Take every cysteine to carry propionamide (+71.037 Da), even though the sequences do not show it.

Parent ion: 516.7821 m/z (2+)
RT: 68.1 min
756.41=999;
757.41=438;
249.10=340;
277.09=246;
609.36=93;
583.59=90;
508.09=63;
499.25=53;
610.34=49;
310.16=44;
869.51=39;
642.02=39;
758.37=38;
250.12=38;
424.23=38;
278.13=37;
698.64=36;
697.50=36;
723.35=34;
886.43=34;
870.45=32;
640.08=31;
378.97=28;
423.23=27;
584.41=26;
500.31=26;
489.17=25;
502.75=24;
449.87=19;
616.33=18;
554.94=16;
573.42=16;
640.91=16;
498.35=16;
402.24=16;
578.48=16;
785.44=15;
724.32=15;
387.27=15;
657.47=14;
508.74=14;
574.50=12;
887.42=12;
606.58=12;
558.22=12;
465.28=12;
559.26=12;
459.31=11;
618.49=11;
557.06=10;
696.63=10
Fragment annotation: [(249.10, "a2"), (277.09, "b2"), (310.16, "y2"), (423.23, "y3"), (424.23, "b3"), (609.36, "y4"), (610.34, "b4"), (723.35, "b5"), (724.32, "b5 13C"), (756.41, "y5"), (757.41, "y5 13C"), (869.51, "y6"), (886.43, "b6"), (887.42, "b6 13C")]
Proposed peptides:
  YLFWLYK (0.99)
Molecular formula: C56H73N9O10
Calculated monoisotopic mass: 1031.5480 Da
Intensity explained: 72%
Cleavages seen: 6 of 6
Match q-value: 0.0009
Stretches of unproven order: none

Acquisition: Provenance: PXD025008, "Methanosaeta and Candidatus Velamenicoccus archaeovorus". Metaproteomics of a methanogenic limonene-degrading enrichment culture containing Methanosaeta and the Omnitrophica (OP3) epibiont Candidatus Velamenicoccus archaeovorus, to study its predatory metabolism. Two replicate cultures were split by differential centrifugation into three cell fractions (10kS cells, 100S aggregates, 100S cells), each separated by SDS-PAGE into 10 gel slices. Differential ultracentrifugation (10 000 S and 100 S), protein extraction, SDS-PAGE with 10 slices per lane, in-gel trypsin digestion, C18 ZipTip cleanup, Easy-nLC II nano-HPLC with LTQ Orbitrap Velos MS/MS. Experimental condition: run type: fraction series; organism: Methanosaeta and Candidatus Velamenicoccus archaeovorus (enrichment culture); material: cells; medium: methanogenic medium with limonene as carbon source; fraction: gel slice 10. Protease used: trypsin. Spectra were acquired by CID fragmentation; the instrument was LTQ Orbitrap Velos. The fragment scans are low resolution (about ±0.5 m/z).